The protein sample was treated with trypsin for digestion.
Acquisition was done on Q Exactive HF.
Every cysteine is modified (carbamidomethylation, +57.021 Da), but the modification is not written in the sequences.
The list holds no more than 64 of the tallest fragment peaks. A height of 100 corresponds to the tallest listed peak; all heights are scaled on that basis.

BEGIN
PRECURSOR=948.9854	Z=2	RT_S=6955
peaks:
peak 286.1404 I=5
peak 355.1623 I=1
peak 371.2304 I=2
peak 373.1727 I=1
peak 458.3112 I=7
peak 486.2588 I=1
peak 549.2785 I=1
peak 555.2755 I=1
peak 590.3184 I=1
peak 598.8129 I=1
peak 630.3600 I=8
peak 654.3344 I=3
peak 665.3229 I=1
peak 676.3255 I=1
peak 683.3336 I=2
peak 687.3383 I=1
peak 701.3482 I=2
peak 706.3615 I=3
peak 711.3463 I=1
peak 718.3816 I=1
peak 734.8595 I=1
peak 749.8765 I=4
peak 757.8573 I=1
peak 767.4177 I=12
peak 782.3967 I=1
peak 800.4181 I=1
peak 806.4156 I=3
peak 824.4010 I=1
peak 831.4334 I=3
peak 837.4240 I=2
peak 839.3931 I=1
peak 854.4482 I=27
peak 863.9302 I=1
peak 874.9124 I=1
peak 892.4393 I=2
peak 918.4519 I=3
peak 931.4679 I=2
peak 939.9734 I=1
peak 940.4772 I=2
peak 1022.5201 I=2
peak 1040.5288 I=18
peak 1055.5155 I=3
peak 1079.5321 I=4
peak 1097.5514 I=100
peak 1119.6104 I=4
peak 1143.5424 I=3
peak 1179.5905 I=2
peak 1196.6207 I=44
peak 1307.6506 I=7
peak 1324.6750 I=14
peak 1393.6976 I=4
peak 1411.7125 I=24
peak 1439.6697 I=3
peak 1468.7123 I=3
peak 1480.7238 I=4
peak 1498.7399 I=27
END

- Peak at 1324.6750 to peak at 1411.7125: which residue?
  Observed difference: 87.0375. Matching residue: serine (S). Residue mass: 87.0320.

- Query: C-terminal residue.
  Arginine [R].

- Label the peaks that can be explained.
  - y10, 1097.55
- y11, 1196.62
- y14, 1498.74
- y8, 854.45
- y13, 1411.71
- y9, 1040.53
- y12, 1324.68
- y7, 767.42
- y6, 630.36
- y12-NH3, 1307.65
- y4, 458.31
- b3, 286.14
- y14-H2O, 1480.72
- y10-H2O, 1079.53
- y14^2+, 749.88
- y13-H2O, 1393.70
- y13^2+, 706.36
- b14, 1439.67
- y15^2+, 806.42
- y12-NH3^2+, 654.33
- y8-NH3, 837.42
- y17^2+, 892.44
- precursor-NH3^2+, 940.48
- b7, 701.35
- b7-H2O, 683.33
- y9-H2O, 1022.52
- y11-NH3, 1179.59
- b5, 486.26
- y11^2+, 598.81
- y10^2+, 549.28
- precursor-H2O^2+, 939.97
- b6-H2O, 555.28
- int(GDLS), 373.17
- y16^2+, 863.93
- b8, 800.42

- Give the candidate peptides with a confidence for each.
  * LGDLSSQVGWSHGDLVAR: confident